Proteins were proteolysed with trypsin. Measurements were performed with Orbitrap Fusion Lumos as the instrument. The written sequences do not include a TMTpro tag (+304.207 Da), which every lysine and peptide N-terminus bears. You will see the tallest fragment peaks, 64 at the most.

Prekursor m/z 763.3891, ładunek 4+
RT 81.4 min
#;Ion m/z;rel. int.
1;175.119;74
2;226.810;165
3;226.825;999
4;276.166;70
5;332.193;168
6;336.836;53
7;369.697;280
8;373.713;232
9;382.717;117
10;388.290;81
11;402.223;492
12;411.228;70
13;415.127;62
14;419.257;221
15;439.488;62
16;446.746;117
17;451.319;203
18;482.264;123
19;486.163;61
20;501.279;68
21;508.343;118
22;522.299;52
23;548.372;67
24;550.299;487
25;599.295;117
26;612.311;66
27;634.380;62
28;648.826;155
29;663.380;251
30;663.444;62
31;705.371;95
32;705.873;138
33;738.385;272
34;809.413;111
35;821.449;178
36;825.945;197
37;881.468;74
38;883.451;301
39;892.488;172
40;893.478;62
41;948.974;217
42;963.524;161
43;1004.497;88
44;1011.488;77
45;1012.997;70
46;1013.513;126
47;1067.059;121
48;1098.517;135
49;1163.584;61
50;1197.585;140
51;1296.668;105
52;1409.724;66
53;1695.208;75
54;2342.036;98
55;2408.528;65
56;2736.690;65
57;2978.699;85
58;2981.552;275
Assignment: NMITGAAQMDGAILVVAATDGPM(+15.99)PQTR selected as M+1
Probability: 0.50
Close rivals: NMITGAAQ(+0.98)MDGAILVVAATDGPM(+15.99)PQTR, probability 0.20; NMITGAAQM(+15.99)DGAILVVAATDGPMPQTR selected as M+1, probability 0.15
Fragment assignments for the first candidate: {"175.12": "y1", "276.17": "y2", "501.28": "y4", "419.26": "b1", "550.30": "b2", "663.38": "b3", "821.45": "b5", "892.49": "b6", "963.52": "b7", "738.39": "y7-CH4SO", "522.30": "a2"}